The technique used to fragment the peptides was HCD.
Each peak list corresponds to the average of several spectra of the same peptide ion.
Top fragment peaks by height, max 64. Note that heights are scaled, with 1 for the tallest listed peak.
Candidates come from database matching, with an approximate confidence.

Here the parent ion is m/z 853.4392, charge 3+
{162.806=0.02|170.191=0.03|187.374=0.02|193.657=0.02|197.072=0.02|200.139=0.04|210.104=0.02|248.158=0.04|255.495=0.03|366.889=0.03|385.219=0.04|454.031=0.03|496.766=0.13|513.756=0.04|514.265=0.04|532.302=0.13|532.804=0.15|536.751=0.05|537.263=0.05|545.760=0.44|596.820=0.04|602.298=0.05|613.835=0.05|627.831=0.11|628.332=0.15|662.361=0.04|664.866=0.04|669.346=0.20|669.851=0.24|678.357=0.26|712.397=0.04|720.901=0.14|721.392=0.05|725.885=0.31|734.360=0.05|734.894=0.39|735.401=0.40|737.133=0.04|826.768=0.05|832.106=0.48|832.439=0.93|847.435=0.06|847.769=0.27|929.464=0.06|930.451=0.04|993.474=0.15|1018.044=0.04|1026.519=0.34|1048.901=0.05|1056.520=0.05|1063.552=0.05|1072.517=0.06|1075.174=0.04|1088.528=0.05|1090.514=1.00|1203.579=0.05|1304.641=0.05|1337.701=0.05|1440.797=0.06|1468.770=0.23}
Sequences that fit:
- AKGQPREPQVYTLPPSREEM[Oxidation]TK, 0.85
Mods: oxidation on M20; Elemental formula: C110H180N32O36S; Calculated mass: 2557.2959 Da; Matched intensity: 84%; Backbone bonds with an ion: 10 of 21; Residues whose order the peaks leave open: A1-K2, G3-Q4, P5-Q9, P15-E18, E19-M20, T21-K22
Explained peaks: 248.158 = y2, 993.474 = y8, 1090.514 = y9, 545.760 = y9(2+), 1203.579 = y10, 602.298 = y10(2+), 1304.641 = y11, 734.360 = y12(2+), 200.139 = b2, 385.219 = b4, 496.766 = b9(2+), 627.831 = b11(2+), 678.357 = b12(2+), 1468.770 = b13, 734.894 = b13(2+), 1018.044 = b18(2+), 929.464 = y8-CH4SO, 1026.519 = y9-CH4SO, 1072.517 = y9-H2O, 513.756 = y9-CH4SO(2+), 536.751 = y9-H2O(2+), 1337.701 = b12-H2O, 669.346 = b12-H2O(2+), 669.851 = b12-NH3(2+), 725.885 = b13-H2O(2+), 1440.797 = a13, 832.106 = parent-CH4SO(3+), 847.435 = parent-H2O(3+), 847.769 = parent-NH3(3+), 514.265 = y9-CH4SO(2+) isotope, 628.332 = b11(2+) isotope, 735.401 = b13(2+) isotope, 832.439 = parent-CH4SO(3+) isotope, 930.451 = y8-CH4SO isotope